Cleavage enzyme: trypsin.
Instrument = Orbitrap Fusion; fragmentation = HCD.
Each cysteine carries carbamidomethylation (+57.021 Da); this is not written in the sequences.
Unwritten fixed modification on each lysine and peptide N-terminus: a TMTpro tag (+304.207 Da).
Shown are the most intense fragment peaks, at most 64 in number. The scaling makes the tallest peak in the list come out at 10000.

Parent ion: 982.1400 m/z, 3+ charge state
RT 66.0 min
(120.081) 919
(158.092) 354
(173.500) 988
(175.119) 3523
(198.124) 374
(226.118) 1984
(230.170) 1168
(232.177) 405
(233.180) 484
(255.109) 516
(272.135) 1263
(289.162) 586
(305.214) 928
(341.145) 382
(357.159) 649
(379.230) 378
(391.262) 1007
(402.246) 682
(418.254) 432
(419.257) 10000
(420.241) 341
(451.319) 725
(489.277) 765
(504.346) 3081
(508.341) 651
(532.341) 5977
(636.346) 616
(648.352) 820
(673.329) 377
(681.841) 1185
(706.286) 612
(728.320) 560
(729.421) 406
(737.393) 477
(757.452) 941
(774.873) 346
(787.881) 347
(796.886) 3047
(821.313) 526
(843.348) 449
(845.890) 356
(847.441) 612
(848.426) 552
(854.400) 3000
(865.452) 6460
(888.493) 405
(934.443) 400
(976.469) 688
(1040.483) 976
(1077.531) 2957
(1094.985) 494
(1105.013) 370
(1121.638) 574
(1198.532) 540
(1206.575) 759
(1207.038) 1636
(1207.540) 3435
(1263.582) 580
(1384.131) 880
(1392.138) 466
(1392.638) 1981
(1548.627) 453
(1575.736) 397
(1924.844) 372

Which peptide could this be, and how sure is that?
NIPQMSFDDTEREPDQTFSLNR, 99%

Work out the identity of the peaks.
* 120.081 = immonium F
* 158.092 = y1-NH3
* 175.119 = y1
* 198.124 = internal-PQ-CO
* 226.118 = internal-PQ
* 272.135 = y2-NH3
* 289.162 = y2
* 305.214 = whole tag
* 341.145 = internal-PDQ
* 357.159 = internal-PQM
* 391.262 = a1
* 402.246 = y3
* 419.257 = b1
* 489.277 = y4
* 504.346 = a2
* 532.341 = b2
* 636.346 = y5
* 673.329 = y11-NH3 2+
* 681.841 = y11 2+
* 706.286 = internal-PQMSFD
* 737.393 = y6
* 757.452 = b4
* 787.881 = y13-H2O 2+
* 796.886 = y13 2+
* 845.890 = y14-NH3 2+
* 847.441 = y7-H2O
* 848.426 = y7-NH3
* 854.400 = y14 2+
* 865.452 = y7
* 888.493 = b5
* 934.443 = b13 2+
* 976.469 = prec-NH3 3+
* 1040.483 = b15 2+
* 1077.531 = y9
* 1198.532 = y20-NH3 2+
* 1206.575 = y10
* 1207.038 = y20 2+
* 1207.540 = y20 2+ isotope
* 1263.582 = y21 2+
* 1575.736 = y13-NH3

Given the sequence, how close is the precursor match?
Taking 982.1404 as the calculated m/z, the error equals -0.4 ppm.

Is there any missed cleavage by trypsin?
Missed cleavage count: 1; located after R12.